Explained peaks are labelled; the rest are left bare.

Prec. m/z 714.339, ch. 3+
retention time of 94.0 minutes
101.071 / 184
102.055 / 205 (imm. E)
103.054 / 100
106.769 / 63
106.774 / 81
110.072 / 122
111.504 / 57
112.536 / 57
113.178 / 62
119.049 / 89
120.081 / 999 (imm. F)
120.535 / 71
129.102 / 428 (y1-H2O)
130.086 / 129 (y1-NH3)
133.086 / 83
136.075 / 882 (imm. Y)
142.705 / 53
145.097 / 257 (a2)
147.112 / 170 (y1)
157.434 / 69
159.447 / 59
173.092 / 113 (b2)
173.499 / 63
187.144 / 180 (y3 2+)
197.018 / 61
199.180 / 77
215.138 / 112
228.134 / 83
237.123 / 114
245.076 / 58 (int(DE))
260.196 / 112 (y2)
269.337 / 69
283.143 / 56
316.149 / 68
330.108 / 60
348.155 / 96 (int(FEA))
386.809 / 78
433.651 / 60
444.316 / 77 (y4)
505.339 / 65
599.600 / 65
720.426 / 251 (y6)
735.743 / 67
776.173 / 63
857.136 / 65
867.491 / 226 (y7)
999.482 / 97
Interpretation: TASYDEDVETYFFEALLK
ID confidence: highly likely
Other contenders: none close
Modified residues: none
Molecular formula: C99H141N19O34
Cleavages seen: 7 of 17
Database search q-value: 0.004
Taxon: Mus musculus
Neutral mass: 2139.995 Da
Residues the ladder does not order: T1-A2, S3-Y11, F13-E14

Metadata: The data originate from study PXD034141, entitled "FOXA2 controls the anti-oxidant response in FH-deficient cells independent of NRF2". organism=Mus musculus. Sample conditions: strain: Fh1fl/fl cell line; material: cells; genotype: wild type (Fh1 floxed); time: 48 hours culture; extract: RIME immunoprecipitation, on-bead tryptic digest. Digested with trypsin. MS/MS on Q Exactive HF, fragmentation by HCD.